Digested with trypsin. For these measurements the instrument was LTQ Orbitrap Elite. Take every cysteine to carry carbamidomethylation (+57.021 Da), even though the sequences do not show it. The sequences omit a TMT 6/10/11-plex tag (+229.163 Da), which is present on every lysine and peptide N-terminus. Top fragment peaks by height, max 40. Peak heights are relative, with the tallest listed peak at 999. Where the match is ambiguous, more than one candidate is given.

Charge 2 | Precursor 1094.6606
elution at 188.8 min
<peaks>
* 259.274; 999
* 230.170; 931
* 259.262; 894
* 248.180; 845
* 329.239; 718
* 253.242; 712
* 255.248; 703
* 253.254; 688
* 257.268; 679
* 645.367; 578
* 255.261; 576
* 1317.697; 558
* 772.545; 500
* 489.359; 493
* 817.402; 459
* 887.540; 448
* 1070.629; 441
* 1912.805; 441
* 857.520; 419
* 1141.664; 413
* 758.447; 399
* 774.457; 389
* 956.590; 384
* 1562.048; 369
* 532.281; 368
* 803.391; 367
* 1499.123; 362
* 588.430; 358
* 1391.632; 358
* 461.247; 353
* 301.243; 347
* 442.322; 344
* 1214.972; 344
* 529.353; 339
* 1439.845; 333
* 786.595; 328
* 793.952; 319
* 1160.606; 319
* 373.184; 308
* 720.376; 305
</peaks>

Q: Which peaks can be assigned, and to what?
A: 489.359 y2 +LK, 588.430 y3 +V, 772.545 y5 +AL, 329.239 b1 +V, 442.322 b2 +L, 529.353 b3 +S, 774.457 b6 +SAS, 887.540 b7 +I, 1317.697 b11, 301.243 a1, 230.170 whole tag

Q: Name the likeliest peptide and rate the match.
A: VLSSASICQAAVALVLK (0.99)

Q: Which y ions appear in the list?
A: y2, y3 and y5.